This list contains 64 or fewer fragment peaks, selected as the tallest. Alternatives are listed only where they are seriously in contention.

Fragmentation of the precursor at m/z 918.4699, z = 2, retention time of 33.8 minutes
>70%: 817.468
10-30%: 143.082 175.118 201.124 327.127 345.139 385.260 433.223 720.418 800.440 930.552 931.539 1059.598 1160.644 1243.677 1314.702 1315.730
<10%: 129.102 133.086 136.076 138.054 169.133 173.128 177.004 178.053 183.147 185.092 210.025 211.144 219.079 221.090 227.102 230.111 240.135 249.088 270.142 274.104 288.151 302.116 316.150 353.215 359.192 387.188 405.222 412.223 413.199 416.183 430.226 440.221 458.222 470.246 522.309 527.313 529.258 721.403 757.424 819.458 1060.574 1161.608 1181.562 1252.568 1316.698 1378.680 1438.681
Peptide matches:
1. AASDIAM(ox)TELPPTHPIR: firm, 99%
Molecular formula: C79H130N22O26S
Theoretical neutral mass: 1834.9247 Da
Precursor error: +0.3 ppm
Explained intensity: 60%
Organism: Mus musculus
Precursor neutral mass: 1834.925 Da
Matched peaks: y7 at 817.468, b4 at 345.139, y3 at 385.260, y8 at 930.552, b2 at 143.082, y10 at 1160.644, y11-CH4SO at 1243.677, y1 at 175.118, y9 at 1059.598, b4-H2O at 327.127, y7-NH3 at 800.440, y6 at 720.418, PPTH internal at 433.223, y4 at 522.309, LP internal at 211.144, a5 at 430.226, ASDI internal at 387.188, b5 at 458.222, SDI internal at 316.150, ASD internal at 274.104, b5-H2O at 440.221, M(ox)T internal at 249.088, b3 at 230.111, LP-CO internal at 183.147, b6 at 529.258, AM(ox) internal at 219.079

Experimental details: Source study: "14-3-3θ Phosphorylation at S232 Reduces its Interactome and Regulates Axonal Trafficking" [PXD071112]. Organism(s): Mus musculus. Proteins were proteolysed with trypsin. Fragmentation was carried out by HCD, with LTQ Orbitrap Velos as the instrument.